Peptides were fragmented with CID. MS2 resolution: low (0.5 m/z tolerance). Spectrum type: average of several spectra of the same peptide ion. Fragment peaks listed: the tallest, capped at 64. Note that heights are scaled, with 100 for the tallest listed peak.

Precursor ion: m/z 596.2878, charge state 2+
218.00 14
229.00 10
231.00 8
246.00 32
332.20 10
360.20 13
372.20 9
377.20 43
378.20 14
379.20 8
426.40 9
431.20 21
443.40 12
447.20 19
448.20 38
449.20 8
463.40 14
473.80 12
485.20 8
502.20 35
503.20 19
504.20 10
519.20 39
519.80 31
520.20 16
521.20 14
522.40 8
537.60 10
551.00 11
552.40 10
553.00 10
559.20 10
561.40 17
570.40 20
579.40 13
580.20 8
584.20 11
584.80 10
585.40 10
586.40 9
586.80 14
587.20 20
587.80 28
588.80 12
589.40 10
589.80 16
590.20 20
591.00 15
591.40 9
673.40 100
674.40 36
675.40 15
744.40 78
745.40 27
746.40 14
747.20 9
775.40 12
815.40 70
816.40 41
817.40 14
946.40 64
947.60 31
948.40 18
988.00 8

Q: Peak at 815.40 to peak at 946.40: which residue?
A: The gap comes to 131.00. The residue that fits is methionine (M), residue mass 131.04.

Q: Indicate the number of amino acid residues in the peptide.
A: It contains 11 residues.

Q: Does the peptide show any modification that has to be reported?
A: No.

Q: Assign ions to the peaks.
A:
mz,ion
332.20,y3
673.40,y6
744.40,y7
815.40,y8
946.40,y9
473.80,y9^2
246.00,b2
377.20,b3
448.20,b4
519.20,b5
229.00,b2-17
431.20,b4-17
502.20,b5-17
218.00,a2
587.20,prec-18^2
378.20,b3 iso1
449.20,b4 iso1
674.40,y6 iso1
745.40,y7 iso1
816.40,y8 iso1
947.60,y9 iso1

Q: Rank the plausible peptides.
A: {"NMMAAPLMQGK": "99%"}

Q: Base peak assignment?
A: m/z 673.40 is y6: the last 6 residues (PLMQGK), charge 1+.

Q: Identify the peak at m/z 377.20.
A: Peak at m/z 377.20, assigned b3: the first 3 residues (NMM), charge 1+.